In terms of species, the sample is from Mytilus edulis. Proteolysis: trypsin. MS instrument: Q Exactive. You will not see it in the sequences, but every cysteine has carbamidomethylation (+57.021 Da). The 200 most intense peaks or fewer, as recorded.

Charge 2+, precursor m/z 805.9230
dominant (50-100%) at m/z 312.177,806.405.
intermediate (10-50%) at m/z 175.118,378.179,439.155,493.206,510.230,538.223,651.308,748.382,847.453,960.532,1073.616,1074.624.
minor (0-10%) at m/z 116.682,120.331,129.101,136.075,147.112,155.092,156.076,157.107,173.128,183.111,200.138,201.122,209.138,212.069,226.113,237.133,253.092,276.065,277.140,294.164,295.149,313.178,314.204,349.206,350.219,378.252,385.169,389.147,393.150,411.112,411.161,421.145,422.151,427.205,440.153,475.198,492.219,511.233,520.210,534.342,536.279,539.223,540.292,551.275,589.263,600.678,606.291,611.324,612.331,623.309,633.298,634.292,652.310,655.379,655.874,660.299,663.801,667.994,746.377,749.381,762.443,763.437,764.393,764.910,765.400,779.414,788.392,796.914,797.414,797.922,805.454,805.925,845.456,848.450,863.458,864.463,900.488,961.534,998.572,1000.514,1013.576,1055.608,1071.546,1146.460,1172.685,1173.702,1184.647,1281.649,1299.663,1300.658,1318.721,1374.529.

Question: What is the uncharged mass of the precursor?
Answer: M = (m/z − 1.00728) × 2 = 1609.831 Da.

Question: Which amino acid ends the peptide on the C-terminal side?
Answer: R = arginine.

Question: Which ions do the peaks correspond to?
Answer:
- y_1-H2O, 157.11
- y_1, 175.12
- internal-HV-CO, 209.14
- internal-HV, 237.13
- internal-DH, 253.09
- y_2-H2O, 294.16
- y_2-NH3, 295.15
- y_2, 312.18
- y_2 isotope, 313.18
- internal-HVL, 350.22
- a_4, 411.16
- b_4-H2O, 421.15
- b_4-H2O isotope, 422.15
- y_3, 427.21
- b_4, 439.16
- a_5, 510.23
- a_5 isotope, 511.23
- b_5-H2O, 520.21
- b_10²⁺, 536.28
- b_5, 538.22
- b_5 isotope, 539.22
- y_4, 540.29
- y_5, 611.32
- y_5 isotope, 612.33
- a_6, 623.31
- b_6-H2O, 633.30
- b_6, 651.31
- b_6 isotope, 652.31
- y_11²⁺, 655.38
- b_7-H2O, 746.38
- y_6, 748.38
- y_6 isotope, 749.38
- b_7, 764.39
- b_7 isotope, 765.40
- parent-H2O²⁺, 796.91
- parent-H2O²⁺ isotope, 797.41
- parent-H2O²⁺ 2nd isotope, 797.92
- parent²⁺, 805.93
- b_8-H2O, 845.46
- y_7, 847.45
- y_7 isotope, 848.45
- b_8, 863.46
- b_8 isotope, 864.46
- y_8, 960.53
- y_8 isotope, 961.53
- b_9, 1000.51
- y_9-H2O, 1055.61
- b_10, 1071.55
- y_9, 1073.62
- y_9 isotope, 1074.62
- y_10, 1172.69
- b_11, 1184.65
- b_12-H2O, 1281.65
- b_12, 1299.66
- b_12 isotope, 1300.66

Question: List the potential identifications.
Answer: EGDHVLLVHAIDHR - 0.99

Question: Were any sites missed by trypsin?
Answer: Zero.

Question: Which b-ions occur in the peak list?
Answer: b4, b5, b6, b7, b8, b9, b10, b11 and b12.